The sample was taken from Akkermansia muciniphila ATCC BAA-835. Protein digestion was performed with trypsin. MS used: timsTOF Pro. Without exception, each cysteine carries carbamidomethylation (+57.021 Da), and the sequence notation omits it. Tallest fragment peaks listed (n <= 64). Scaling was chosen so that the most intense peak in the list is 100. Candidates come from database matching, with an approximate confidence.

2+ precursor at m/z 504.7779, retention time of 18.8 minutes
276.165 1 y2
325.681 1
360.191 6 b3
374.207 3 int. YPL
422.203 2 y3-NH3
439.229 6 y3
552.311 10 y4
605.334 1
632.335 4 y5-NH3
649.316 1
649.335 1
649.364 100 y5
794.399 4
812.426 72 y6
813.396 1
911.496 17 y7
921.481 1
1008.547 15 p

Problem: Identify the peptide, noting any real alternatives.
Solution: PVYPLYTR
Confidence: secure, 99%
Also possible: none